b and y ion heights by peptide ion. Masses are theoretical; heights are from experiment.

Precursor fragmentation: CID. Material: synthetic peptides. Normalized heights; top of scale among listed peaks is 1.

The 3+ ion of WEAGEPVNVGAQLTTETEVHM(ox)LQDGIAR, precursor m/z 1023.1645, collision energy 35
(316.129,0.014) b2,(330.177,0.002) y6²⁺
(359.240,0.002) y3,(387.166,0.017) b3
(416.262,0.037) y4,(444.188,0.009) b4
(460.237,0.003) y8²⁺,(531.289,0.006) y5
(573.230,0.053) b5,(578.301,0.003) y10²⁺
(659.347,0.012) y6,(670.283,0.007) b6
(693.346,0.013) y12²⁺,(769.352,0.023) b7
(772.431,0.017) y7,(808.391,0.016) y14²⁺
(858.915,0.020) y15²⁺,(883.394,0.014) b8
(915.457,0.020) y16²⁺,(919.467,0.028) y8
(979.486,0.050) y17²⁺,(982.463,0.043) b9
(1015.005,0.010) y18²⁺,(1039.484,0.007) b10
(1043.515,0.198) y19²⁺,(1056.526,0.027) y9
(1075.013,0.010) b20²⁺,(1093.050,0.040) y20²⁺
(1110.521,0.012) b11,(1148.531,0.018) b21²⁺
(1150.071,0.141) y21²⁺,(1155.594,0.016) y10
(1199.605,0.023) y22²⁺,(1205.073,0.014) b22²⁺
(1238.580,0.025) b12,(1248.132,1.000) y23²⁺
(1269.103,0.004) b23²⁺,(1284.636,0.010) y11
(1312.653,0.067) y24²⁺,(1326.616,0.127) b24²⁺
(1341.164,0.143) y25²⁺,(1351.664,0.002) b13
(1376.682,0.198) y26²⁺,(1385.684,0.017) y12
(1441.203,0.008) y27²⁺,(1452.712,0.008) b14
(1514.727,0.007) y13,(1553.759,0.001) b15
(1615.774,0.006) y14,(1682.802,0.002) b16
(1716.822,0.005) y15,(1783.850,0.001) b17
(1829.906,0.002) y16,(1912.892,0.001) b18
(1957.965,0.001) y17

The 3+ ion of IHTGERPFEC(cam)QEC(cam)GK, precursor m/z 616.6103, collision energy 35
(204.134,0.005) y2,(205.113,0.002) b4²⁺
(247.107,0.001) y4²⁺,(251.150,0.238) b2
(269.635,0.001) b5²⁺,(352.198,0.024) b3
(364.165,0.033) y3,(391.152,0.003) y6²⁺
(396.212,0.001) b7²⁺,(409.219,0.003) b4
(455.673,0.001) y7²⁺,(493.208,0.006) y4
(529.208,0.001) y8²⁺,(534.267,0.004) b9²⁺
(538.262,0.004) b5,(577.734,0.010) y9²⁺
(621.266,0.002) y5,(655.784,0.020) y10²⁺
(678.312,0.005) b11²⁺,(720.306,0.008) y11²⁺
(742.833,0.017) b12²⁺,(748.816,0.273) y12²⁺
(781.297,0.025) y6,(791.416,0.092) b7
(799.340,1.000) y13²⁺,(822.848,0.003) b13²⁺
(851.359,0.022) b14²⁺,(867.870,0.016) y14²⁺
(910.339,0.003) y7,(938.484,0.001) b8
(1067.527,0.001) b9,(1154.460,0.006) y9

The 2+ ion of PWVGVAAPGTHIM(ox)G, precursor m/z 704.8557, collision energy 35
(223.075,0.010) y2,(284.139,0.290) b2
(336.159,0.014) y3,(383.208,0.201) b3
(400.192,0.004) y8²⁺,(440.229,0.125) b4
(473.218,0.033) y4,(485.245,0.007) y10²⁺
(537.280,0.042) b11²⁺,(539.298,0.351) b5
(563.290,0.014) y12²⁺,(574.265,0.028) y5
(593.822,0.053) b12²⁺,(610.335,0.329) b6
(631.287,0.072) y6,(656.329,0.039) y13²⁺
(667.340,0.135) b13²⁺,(681.372,0.602) b7
(728.340,1.000) y7,(778.425,0.016) b8
(799.377,0.542) y8,(835.446,0.018) b9
(870.414,0.794) y9,(936.494,0.020) b10
(969.482,0.110) y10,(1026.504,0.478) y11
(1073.553,0.035) b11,(1125.572,0.332) y12
(1186.637,0.040) b12,(1311.651,0.005) y13

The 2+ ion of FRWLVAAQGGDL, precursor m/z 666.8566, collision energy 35
(247.129,0.041) y2,(304.150,0.065) y3
(304.177,0.065) b2,(361.172,0.126) y4
(387.227,0.003) b6²⁺,(422.745,0.015) b7²⁺
(486.774,0.058) b8²⁺,(489.230,0.283) y5
(490.256,0.074) b3,(515.285,0.024) b9²⁺
(543.796,0.063) b10²⁺,(560.267,0.305) y6
(593.322,0.115) y11²⁺,(601.309,0.789) b11²⁺
(603.340,0.312) b4,(631.305,0.602) y7
(702.409,1.000) b5,(730.373,0.217) y8
(773.446,0.500) b6,(843.457,0.037) y9
(844.483,0.548) b7,(972.541,0.488) b8
(1029.536,0.169) y10,(1029.563,0.169) b9
(1086.584,0.078) b10,(1185.637,0.004) y11
(1201.611,0.032) b11

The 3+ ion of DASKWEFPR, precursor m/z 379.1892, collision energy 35
(136.589,0.008) y2²⁺,(175.119,0.014) y1
(187.071,0.144) b2,(210.124,0.025) y3²⁺
(272.172,0.178) y2,(274.103,0.008) b3
(274.645,0.004) y4²⁺,(294.642,0.007) b5²⁺
(359.164,0.045) b6²⁺,(367.685,0.334) y5²⁺
(402.198,0.011) b4,(419.240,0.135) y3
(431.732,0.046) y6²⁺,(432.698,0.022) b7²⁺
(475.248,1.000) y7²⁺,(481.224,0.002) b8²⁺
(510.767,0.037) y8²⁺,(548.283,0.013) y4
(588.278,0.007) b5,(717.320,0.019) b6
(734.362,0.021) y5,(864.389,0.001) b7

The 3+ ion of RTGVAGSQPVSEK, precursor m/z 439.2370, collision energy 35
(147.113,0.016) y1,(158.092,0.001) b3²⁺
(182.097,0.001) y3²⁺,(207.627,0.001) b4²⁺
(231.632,0.001) y4²⁺,(243.145,0.017) b5²⁺
(258.156,0.015) b2,(271.656,0.043) b6²⁺
(276.155,0.010) y2,(280.158,0.315) y5²⁺
(315.172,0.333) b7²⁺,(315.178,0.333) b3
(344.187,0.058) y6²⁺,(363.187,0.083) y3
(379.201,0.475) b8²⁺,(387.703,0.052) y7²⁺
(414.246,0.123) b4,(416.214,0.071) y8²⁺
(427.728,0.812) b9²⁺,(451.733,0.024) y9²⁺
(462.256,0.033) y4,(477.262,0.062) b10²⁺
(485.283,0.142) b5,(501.267,0.015) y10²⁺
(520.778,0.021) b11²⁺,(529.777,0.016) y11²⁺
(542.305,0.120) b6,(559.309,1.000) y5
(580.301,0.004) y12²⁺,(585.299,0.042) b12²⁺
(629.337,0.049) b7,(687.367,0.068) y6
(757.395,0.095) b8,(774.399,0.013) y7
(831.421,0.014) y8,(902.458,0.001) y9
(953.516,0.001) b10,(1040.548,0.001) b11

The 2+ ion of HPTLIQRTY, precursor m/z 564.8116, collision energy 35
(182.081,0.016) y1,(225.129,0.002) b4²⁺
(235.119,1.000) b2,(283.129,0.013) y2
(284.148,0.002) y4²⁺,(336.167,0.006) b3
(340.690,0.004) y5²⁺,(397.232,0.013) y6²⁺
(423.751,0.037) b7²⁺,(439.230,0.037) y3
(447.756,0.006) y7²⁺,(449.251,0.014) b4
(474.275,0.112) b8²⁺,(496.282,0.937) y8²⁺
(567.289,0.032) y4,(680.373,0.115) y5
(690.393,0.013) b6,(793.457,0.207) y6
(846.494,0.003) b7,(894.504,0.638) y7
(947.542,0.015) b8,(991.557,0.227) y8

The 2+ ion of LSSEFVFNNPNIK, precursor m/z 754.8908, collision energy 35
(260.197,0.017) y2,(288.155,0.001) b3
(350.193,0.002) y6²⁺,(374.240,0.021) y3
(417.198,0.032) b4,(423.727,0.005) y7²⁺
(471.293,0.635) y4,(473.261,0.001) y8²⁺
(546.795,0.081) y9²⁺,(564.266,0.089) b5
(585.336,0.292) y5,(611.317,0.021) y10²⁺
(654.833,0.124) y11²⁺,(663.335,0.269) b6
(698.349,0.034) y12²⁺,(699.378,0.392) y6
(810.403,0.085) b7,(846.447,1.000) y7
(924.446,0.095) b8,(945.515,0.432) y8
(1038.489,0.229) b9,(1092.584,0.246) y9
(1135.542,0.011) b10,(1221.626,0.037) y10
(1249.585,0.020) b11,(1308.658,0.030) y11
(1362.669,0.182) b12,(1395.690,0.003) y12

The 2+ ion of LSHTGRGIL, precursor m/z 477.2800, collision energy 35
(201.123,0.013) b2,(220.119,0.001) b4²⁺
(245.186,0.003) y2,(258.169,0.001) y5²⁺
(302.207,0.036) y3,(326.680,0.012) b6²⁺
(338.182,0.070) b3,(355.191,0.028) b7²⁺
(377.222,1.000) y7²⁺,(411.733,0.507) b8²⁺
(420.738,0.270) y8²⁺,(439.230,0.060) b4
(458.309,0.006) y4,(496.251,0.003) b5
(515.330,0.145) y5,(616.378,0.233) y6
(652.353,0.010) b6,(709.374,0.009) b7
(753.437,0.054) y7,(822.458,0.023) b8
(840.469,0.011) y8